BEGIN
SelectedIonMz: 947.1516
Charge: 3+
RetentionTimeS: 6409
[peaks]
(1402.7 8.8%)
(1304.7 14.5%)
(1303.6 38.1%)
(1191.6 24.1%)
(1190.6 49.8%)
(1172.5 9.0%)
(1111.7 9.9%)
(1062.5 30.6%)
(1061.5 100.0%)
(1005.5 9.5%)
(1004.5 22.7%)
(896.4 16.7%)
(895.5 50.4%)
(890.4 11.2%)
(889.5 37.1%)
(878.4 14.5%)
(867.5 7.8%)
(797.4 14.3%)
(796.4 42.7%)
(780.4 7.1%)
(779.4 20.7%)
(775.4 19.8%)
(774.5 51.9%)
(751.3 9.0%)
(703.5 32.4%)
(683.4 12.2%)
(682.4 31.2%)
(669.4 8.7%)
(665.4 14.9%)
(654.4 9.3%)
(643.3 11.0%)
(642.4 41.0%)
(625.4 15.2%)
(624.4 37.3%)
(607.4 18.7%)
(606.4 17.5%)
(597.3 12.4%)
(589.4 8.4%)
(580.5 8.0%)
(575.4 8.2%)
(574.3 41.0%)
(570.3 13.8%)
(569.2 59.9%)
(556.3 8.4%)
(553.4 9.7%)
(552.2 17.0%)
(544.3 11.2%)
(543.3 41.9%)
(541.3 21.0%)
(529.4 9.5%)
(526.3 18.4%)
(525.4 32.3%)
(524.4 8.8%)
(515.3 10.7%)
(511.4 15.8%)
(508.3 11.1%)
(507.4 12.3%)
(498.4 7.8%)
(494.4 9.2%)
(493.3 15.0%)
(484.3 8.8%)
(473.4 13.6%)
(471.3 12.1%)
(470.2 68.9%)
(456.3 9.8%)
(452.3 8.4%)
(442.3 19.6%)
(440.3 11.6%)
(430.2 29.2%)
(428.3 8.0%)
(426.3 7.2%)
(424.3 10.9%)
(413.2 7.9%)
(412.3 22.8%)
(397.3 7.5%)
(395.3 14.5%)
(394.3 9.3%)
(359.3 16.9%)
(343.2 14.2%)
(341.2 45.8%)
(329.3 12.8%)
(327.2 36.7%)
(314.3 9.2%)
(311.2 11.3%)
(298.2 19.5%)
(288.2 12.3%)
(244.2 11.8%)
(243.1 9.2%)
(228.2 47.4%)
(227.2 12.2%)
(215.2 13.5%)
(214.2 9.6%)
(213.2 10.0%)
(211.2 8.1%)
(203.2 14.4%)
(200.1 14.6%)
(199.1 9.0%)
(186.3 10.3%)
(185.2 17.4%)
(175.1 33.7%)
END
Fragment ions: 175.1 [y1 +R], 288.2 [y2 +L], 359.3 [y3 +A], 473.4 [y4 +N], 574.3 [y5 +T], 703.5 [y6 +E], 774.5 [y7 +A], 889.5 [y8 +D], 1004.5 [y9 +D], 1061.5 [y10 +G], 1190.6 [y11 +E], 1303.6 [y12 +L], 1402.7 [y13 +V], 203.2 [b2 +TT], 430.2 [b4 +IN], 543.3 [b5 +L], 642.4 [b6 +V], 1111.7 [b10], 341.2 [y3-H2O], 1172.5 [y11-H2O], 298.2 [b3-H2O], 412.3 [b4-H2O], 624.4 [b6-H2O], 544.3 [b5 isotope], 575.4 [y5 isotope], 643.3 [b6 isotope], 775.4 [y7 isotope], 890.4 [y8 isotope], 1005.5 [y9 isotope], 1062.5 [y10 isotope], 1191.6 [y11 isotope], 1304.7 [y12 isotope]
First choice: TTINLVPENEVLNVLEGDDAETNALR
ID confidence: 99%
Order taken from the database: I3-N4, P7-E10, V11-N13

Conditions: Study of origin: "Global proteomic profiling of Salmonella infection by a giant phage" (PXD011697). Sample: Salmonella phage SPN3US. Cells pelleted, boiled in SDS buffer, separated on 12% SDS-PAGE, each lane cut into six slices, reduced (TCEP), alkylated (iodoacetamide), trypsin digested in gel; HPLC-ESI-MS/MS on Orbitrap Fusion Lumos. Experimental condition: material: cells; medium: M9CA medium with glucose. Peptides were produced with trypsin as the protease. Spectra were acquired on Orbitrap Fusion Lumos. Low-resolution MS/MS; allow 0.5 m/z on fragment masses.